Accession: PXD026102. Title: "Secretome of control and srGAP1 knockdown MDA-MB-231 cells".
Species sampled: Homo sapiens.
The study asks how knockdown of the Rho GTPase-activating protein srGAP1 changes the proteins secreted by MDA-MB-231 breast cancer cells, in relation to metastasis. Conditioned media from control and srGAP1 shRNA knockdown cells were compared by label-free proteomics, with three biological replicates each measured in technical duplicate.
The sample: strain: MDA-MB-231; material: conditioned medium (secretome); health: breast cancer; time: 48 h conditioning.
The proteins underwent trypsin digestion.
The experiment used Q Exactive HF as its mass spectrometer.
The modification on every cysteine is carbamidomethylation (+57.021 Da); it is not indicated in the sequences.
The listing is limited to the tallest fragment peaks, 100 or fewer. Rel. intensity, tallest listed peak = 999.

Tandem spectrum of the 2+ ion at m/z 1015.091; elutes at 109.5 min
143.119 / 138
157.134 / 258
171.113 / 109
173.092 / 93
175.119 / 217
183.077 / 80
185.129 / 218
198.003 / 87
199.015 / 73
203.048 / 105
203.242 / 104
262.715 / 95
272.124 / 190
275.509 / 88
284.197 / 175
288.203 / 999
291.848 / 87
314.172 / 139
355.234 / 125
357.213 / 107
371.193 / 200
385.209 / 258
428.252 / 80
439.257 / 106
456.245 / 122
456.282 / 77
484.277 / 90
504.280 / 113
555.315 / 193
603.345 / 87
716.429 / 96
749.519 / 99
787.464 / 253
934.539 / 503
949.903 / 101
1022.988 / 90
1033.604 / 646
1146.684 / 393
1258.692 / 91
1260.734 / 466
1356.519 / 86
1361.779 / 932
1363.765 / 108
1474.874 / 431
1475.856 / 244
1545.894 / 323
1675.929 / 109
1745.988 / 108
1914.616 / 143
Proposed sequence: LAVAEALTNLVFALVTDLR 99%
Theoretical neutral mass: 2028.1619 Da; Matched intensity: 78%; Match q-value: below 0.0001; Taxon: Homo sapiens; Observed mass: 2028.167 Da; Residues whose order the peaks leave open: L1-A2, T16-D17
Assignments: 175.12 -> y1 +R, 288.20 -> y2 +L, 504.28 -> y4 +TD, 603.35 -> y5 +V, 716.43 -> y6 +L, 787.46 -> y7 +A, 934.54 -> y8 +F, 1033.60 -> y9 +V, 1146.68 -> y10 +L, 1260.73 -> y11 +N, 1361.78 -> y12 +T, 1474.87 -> y13 +L, 1545.89 -> y14 +A, 1745.99 -> y16 +AE, 185.13 -> b2 +LA, 284.20 -> b3 +V, 355.23 -> b4 +A, 484.28 -> b5 +E, 555.32 -> b6 +A, 157.13 -> a2, 456.28 -> a5, 143.12 -> int AV-CO, 171.11 -> int AV, 272.12 -> int AEA, 314.17 -> int EAL, 371.19 -> int AVAE, 385.21 -> int AEAL, 428.25 -> int TNLV